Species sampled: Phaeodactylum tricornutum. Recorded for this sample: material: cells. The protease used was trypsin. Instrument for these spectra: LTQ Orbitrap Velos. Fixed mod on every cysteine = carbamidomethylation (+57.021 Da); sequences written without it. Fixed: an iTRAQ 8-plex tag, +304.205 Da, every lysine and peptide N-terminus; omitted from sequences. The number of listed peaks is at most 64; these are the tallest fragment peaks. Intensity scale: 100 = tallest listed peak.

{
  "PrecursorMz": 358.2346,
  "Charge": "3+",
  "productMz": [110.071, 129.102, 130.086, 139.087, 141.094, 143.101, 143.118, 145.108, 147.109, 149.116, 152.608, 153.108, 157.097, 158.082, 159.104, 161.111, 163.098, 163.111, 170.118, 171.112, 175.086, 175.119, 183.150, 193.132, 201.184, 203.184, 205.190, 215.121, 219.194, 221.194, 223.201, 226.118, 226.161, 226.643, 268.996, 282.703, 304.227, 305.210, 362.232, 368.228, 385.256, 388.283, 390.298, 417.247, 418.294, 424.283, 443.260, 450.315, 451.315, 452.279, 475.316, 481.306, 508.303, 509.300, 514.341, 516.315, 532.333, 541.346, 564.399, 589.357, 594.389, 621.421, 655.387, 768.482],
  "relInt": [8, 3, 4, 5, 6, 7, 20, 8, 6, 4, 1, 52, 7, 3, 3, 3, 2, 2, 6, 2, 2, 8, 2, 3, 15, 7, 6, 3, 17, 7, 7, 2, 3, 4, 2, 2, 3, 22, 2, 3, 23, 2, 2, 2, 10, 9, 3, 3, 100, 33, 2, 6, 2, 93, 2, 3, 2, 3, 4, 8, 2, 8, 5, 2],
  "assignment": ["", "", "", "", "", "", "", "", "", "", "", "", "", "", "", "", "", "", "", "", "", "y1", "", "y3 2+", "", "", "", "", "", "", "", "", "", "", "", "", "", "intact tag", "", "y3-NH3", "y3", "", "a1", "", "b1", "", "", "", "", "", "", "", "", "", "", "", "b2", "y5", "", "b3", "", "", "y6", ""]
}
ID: INGVPLR
How sure: fairly high
Other possibilities: none found
Mods: only the fixed ones | Formula: C41[13C]7H85N14[15N]O12 | Precursor mass error: +10.5 ppm | Share of listed intensity explained: 15% | Bonds covered: 5 of 6 | Source protein: 60S ribosomal protein L6 (PTTT1_LOCUS46281, A0A8J9TCI9) | Position in protein: 87-93 | Taxon: Phaeodactylum tricornutum | Neutral mass: 1071.682 Da | Order not fixed by the main ion series: P5-L6